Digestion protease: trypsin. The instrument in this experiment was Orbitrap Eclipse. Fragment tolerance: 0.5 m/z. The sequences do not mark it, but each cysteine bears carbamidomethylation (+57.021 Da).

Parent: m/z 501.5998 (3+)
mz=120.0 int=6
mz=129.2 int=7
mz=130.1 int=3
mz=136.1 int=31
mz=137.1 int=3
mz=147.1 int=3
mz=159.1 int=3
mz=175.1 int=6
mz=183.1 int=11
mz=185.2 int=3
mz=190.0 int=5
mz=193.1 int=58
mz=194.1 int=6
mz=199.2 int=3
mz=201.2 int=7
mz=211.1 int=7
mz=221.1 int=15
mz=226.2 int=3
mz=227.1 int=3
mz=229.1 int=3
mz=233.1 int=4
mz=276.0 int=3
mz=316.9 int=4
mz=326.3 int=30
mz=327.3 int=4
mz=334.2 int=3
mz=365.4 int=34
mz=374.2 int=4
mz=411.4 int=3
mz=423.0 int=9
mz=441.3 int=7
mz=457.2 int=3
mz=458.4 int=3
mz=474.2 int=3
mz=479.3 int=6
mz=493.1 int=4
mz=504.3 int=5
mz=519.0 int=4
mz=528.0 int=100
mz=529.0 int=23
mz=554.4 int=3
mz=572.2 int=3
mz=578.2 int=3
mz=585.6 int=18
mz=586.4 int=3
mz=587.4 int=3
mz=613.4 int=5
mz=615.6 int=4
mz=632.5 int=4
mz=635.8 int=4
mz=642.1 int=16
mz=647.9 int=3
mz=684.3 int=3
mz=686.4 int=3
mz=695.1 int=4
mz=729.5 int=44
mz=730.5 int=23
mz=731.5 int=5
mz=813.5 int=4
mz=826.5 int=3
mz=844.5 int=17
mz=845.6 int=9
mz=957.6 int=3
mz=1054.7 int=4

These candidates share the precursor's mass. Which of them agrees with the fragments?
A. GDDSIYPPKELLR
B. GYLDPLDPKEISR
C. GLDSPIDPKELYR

Result: B, GYLDPLDPKEISR. b and y ion matches: 3 for A, 16 for B and 2 for C.

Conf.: secure
Assignments: 136.1 Y immonium, 175.1 y1, 193.1 a2, 221.1 b2, 334.2 b3, 365.4 y6^2+, 423.0 y7^2+, 479.3 y8^2+, 504.3 y4, 528.0 y9^2+, 585.6 y10^2+, 632.5 y5, 642.1 y11^2+, 729.5 y6, 730.5 y6 13C, 826.5 y7-H2O, 844.5 y7, 845.6 y7 13C, 957.6 y8, 1054.7 y9